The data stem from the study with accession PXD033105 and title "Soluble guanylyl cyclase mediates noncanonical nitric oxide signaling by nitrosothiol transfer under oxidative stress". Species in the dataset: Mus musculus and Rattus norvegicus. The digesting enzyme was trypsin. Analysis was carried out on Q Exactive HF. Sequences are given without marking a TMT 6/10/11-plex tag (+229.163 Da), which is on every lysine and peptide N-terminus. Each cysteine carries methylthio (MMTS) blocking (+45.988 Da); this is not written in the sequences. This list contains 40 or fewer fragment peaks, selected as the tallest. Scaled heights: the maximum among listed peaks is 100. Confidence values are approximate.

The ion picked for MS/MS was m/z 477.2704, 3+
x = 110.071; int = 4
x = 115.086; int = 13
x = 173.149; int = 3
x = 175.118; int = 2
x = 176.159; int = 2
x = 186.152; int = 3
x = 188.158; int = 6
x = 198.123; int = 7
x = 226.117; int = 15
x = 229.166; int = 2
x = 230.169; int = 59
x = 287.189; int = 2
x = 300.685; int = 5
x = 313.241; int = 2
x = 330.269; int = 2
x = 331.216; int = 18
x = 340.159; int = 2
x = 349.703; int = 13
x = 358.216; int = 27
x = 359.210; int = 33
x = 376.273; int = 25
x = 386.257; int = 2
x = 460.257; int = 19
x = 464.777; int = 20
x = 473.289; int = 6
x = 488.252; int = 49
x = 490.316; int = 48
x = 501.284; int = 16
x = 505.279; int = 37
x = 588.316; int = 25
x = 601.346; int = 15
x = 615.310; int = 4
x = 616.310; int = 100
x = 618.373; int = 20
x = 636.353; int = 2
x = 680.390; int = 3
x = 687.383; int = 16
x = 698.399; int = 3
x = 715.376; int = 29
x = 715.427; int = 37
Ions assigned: b3 = 616.310, intact tag = 230.169, b2 = 488.252, y2 = 490.316, y4 = 715.427, b1 = 359.210, b4 = 715.376, y4^2 = 358.216, y1 = 376.273, a3 = 588.316, y3 = 618.373, a2 = 460.257, a1 = 331.216, a4 = 687.383, internal PQ = 226.117, y3-NH3 = 601.346, y4-NH3^2 = 349.703, internal PQ-CO = 198.123, y2-NH3 = 473.289, y4-NH3 = 698.399, internal PQN = 340.159
Peptide candidates:
* EEQVPQNK | 99%
PTMs: only the fixed ones
Molecular formula: C56[13C]8H106N14[15N]2O20
Calculated mass: 1428.7978 Da
Matched intensity: 81%